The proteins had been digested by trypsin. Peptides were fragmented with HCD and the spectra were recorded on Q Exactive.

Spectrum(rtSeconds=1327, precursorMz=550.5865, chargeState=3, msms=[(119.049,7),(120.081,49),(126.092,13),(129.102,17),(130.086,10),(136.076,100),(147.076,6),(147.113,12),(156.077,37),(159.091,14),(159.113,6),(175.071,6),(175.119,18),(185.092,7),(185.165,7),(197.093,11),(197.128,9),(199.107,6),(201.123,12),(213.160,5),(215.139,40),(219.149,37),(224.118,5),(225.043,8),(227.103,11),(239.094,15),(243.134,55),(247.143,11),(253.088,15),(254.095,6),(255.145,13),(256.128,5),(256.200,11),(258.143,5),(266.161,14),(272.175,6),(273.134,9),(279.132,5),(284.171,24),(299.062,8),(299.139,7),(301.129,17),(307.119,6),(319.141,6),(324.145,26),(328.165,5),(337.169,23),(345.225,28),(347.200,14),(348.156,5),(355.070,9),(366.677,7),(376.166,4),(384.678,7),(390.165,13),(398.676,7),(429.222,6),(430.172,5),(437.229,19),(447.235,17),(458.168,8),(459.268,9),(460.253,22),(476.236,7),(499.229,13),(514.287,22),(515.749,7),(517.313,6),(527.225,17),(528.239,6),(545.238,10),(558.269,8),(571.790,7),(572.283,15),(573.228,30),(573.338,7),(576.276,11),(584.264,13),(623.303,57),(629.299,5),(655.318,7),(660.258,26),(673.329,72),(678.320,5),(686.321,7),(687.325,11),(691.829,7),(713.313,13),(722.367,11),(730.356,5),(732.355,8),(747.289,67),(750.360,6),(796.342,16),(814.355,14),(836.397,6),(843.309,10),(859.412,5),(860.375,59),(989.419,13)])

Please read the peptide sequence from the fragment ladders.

The precursor has m/z 550.5865 and charge 3+, which gives a neutral mass of 1648.738 Da.

From a start of water plus a proton (19.018), the y ions read from the C-terminal end:
y1 147.113: +128.095 = K
y2 284.171: +137.058 = H
y3 447.235: +163.064 = Y
y4 576.276: +129.041 = E
y5 673.329: +97.053 = P
y6 836.397: +163.068 = Y
Spacing between the final y ion and MH+: 813.35 = unidentified residues

Here is the b series, read from the N-terminus and starting from a proton (1.007):
b2 324.145: +323.138 = perhaps H + W (order unknown)
b3 437.229: +113.084 = L/I
b4 584.264: +147.035 = M(+15.99)
b5 713.313: +129.049 = E
b6 814.355: +101.042 = T

Partial sequence: {323.138}LM[Oxidation]ETYPEYHK. Any L could be I.

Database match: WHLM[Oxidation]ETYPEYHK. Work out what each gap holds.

The gap of 323.138 is WH, calculated 323.138.
The peptide's calculated mass is 1648.734 Da.

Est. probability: 99%
What each peak is:
y1-H2O+ 129.10
y1-NH3+ 130.09
immonium Y 136.08
y1+ 147.11
immonium W 159.09
y3++ 224.12
y2-H2O+ 266.16
y2+ 284.17
b2+ 324.15
y5-H2O++ 328.17
y5++ 337.17
b5-H2O++ 348.16
int. YPE 390.17
b6-H2O++ 398.68
y3-H2O+ 429.22
int. EYH 430.17
b3+ 437.23
y3+ 447.24
int. HLM[Oxidation]E 527.23
y4-H2O+ 558.27
y4+ 576.28
b4+ 584.26
y5-H2O+ 655.32
y5+ 673.33
b5+ 713.31
b6-CH4SO+ 750.36
b6-H2O+ 796.34
b6+ 814.36
y6+ 836.40